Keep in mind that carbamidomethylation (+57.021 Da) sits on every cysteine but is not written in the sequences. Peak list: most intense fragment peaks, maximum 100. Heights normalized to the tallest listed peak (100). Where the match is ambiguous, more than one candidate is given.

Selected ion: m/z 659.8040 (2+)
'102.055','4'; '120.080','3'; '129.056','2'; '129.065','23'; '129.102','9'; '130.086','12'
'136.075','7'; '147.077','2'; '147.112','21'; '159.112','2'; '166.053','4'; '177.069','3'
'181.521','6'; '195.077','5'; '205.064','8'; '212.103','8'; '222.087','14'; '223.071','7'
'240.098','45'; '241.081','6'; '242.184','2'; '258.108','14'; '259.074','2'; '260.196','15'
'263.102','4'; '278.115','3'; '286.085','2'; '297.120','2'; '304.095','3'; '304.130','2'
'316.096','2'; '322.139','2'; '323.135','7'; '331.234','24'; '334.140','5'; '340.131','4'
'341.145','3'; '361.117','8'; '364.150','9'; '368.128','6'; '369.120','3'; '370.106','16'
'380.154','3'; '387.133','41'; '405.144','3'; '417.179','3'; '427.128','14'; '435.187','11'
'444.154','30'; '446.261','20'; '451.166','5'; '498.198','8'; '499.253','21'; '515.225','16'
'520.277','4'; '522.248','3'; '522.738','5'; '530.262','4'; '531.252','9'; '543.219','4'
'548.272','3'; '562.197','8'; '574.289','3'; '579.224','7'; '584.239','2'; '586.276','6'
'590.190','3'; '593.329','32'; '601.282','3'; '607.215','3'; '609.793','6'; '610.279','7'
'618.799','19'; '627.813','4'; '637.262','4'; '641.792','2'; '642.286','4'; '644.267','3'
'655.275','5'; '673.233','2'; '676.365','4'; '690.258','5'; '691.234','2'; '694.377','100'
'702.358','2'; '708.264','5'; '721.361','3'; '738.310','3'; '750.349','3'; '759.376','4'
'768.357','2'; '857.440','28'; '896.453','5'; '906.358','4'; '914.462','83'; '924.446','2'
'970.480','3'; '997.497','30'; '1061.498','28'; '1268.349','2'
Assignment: EQM(+15.99)GYTFDALK (prob. 99%)
Chemical formula: C58H87N13O20S | Calculated mass: 1317.5911 Da | Precursor mass error: +1.8 ppm | Intensity explained: 68% | Precursor neutral mass: 1317.593 Da | Order taken from the database: E1-Q2
Annotation: 102.055 a1, 120.080 F immonium, 129.102 y1-H2O, 130.086 y1-NH3, 136.075 Y immonium, 147.112 y1, 177.069 internal M(+15.99)G-CO, 205.064 internal M(+15.99)G, 240.098 b2-H2O, 241.081 b2-NH3, 242.184 y2-H2O, 258.108 b2, 260.196 y2, 263.102 internal FD, 304.130 internal GYT-H2O, 322.139 internal GYT, 331.234 y3, 334.140 internal FDA, 341.145 b3-CH4SO, 364.150 internal TFD, 368.128 internal M(+15.99)GY, 387.133 b3-H2O, 405.144 b3, 435.187 internal TFDA, 444.154 b4-H2O, 446.261 y4, 499.253 y9-CH4SO^2, 522.248 y9-H2O^2, 522.738 y9-NH3^2, 531.252 y9^2, 586.276 y10-H2O^2, 593.329 y5, 607.215 b5-H2O, 676.365 y6-H2O, 694.377 y6, 708.264 b6-H2O, 857.440 y7, 896.453 y8-H2O, 914.462 y8, 997.497 y9-CH4SO, 1061.498 y9

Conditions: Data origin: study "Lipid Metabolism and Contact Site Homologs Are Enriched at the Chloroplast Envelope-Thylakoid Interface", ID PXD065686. Taxonomy: Lathyrus oleraceus. Digestion protease: trypsin. The instrument in this experiment was Orbitrap Eclipse.